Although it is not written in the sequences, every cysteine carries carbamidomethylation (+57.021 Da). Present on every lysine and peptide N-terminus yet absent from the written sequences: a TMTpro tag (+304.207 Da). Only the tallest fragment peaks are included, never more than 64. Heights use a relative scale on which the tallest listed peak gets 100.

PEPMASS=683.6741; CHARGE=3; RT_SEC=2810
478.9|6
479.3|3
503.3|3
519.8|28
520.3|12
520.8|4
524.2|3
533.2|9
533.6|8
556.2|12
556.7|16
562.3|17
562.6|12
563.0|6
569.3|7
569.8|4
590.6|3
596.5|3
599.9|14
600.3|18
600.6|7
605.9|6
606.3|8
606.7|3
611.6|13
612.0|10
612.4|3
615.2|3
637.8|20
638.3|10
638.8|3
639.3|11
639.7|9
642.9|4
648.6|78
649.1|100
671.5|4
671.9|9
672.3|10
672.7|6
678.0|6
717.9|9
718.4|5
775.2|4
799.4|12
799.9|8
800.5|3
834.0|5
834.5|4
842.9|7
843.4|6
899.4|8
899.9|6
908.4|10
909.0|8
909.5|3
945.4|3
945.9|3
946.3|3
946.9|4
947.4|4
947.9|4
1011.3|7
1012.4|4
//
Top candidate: GKEDVHCYSMQS (0.99)
Mods: only the fixed ones
Elemental formula: C74[13C]14H139N19[15N]4O28S2
Calculated monoisotopic mass: 2047.9952 Da
Precursor mass error: +2.5 ppm
Cleavages seen: 7 of 11
Order not fixed by the main ion series: G1-D4, V5-H6
Peak identities: 615.2 y5, 775.2 y6, 1011.3 y8, 519.8 b4(2+), 637.8 b6(2+), 717.9 b7(2+), 799.4 b8(2+), 562.6 b9(3+), 908.4 b10(2+), 649.1 b11(3+), 899.4 b10-H2O(2+), 1012.4 y8 iso1

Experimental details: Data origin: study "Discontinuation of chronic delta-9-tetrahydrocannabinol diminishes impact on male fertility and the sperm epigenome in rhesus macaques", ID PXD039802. Species sampled: Macaca mulatta. Experimental condition: run type: fraction series; material: seminal fluid; mixed conditions: pre-THC, moderate THC, heavy THC and post-discontinuation samples plus pooled reference. Proteins were digested with trypsin. Acquisition instrument: Orbitrap Fusion. Expect fragment mass errors of up to 0.5 m/z.